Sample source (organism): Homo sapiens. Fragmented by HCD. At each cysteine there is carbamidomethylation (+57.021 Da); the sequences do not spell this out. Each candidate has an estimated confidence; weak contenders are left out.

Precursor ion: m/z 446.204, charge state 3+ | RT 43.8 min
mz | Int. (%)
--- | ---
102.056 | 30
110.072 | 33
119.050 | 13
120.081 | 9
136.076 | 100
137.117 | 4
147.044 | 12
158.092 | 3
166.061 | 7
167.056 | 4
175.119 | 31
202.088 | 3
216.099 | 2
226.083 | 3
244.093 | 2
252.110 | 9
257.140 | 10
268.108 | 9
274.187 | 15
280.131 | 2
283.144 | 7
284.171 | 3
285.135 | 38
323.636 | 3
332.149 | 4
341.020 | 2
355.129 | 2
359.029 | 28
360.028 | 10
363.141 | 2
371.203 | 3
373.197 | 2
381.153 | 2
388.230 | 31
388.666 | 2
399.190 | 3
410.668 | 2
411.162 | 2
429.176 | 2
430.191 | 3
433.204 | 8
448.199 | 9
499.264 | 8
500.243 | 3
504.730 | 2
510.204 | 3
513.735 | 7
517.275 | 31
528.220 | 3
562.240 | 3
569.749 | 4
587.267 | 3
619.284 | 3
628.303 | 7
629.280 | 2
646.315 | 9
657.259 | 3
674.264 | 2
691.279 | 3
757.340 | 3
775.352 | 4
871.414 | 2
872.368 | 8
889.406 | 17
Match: YFHNQ[Deamidated]EENVR
Assignment confidence: 0.98
Lower-ranked matches: none
Molecular formula: C58H81N17O20 | Theoretical neutral mass: 1335.5844 Da | Stretches of unproven order: none
Ions assigned:
102.056	imm. E
110.072	imm. H
120.081	imm. F
136.076	imm. Y
158.092	y1-NH3+
175.119	y1+
216.099	int NQ[Deamidated]-CO
244.093	int NQ[Deamidated]
252.110	int HN
257.140	int FH-CO
274.187	y2+
283.144	a2+
285.135	int FH
371.203	y3-NH3+
381.153	int HNQ[Deamidated]
388.230	y3+
410.668	b6++
430.191	b3-H2O+
448.199	b3+
499.264	y4-H2O+
500.243	y4-NH3+
504.730	y8-H2O++
513.735	y8++
517.275	y4+
528.220	int FHNQ[Deamidated]
562.240	b4+
587.267	y9++
628.303	y5-H2O+
629.280	y5-NH3+
646.315	y5+
674.264	b5-NH3+
691.279	b5+
757.340	y6-H2O+
775.352	y6+
872.368	y7-NH3+
889.406	y7+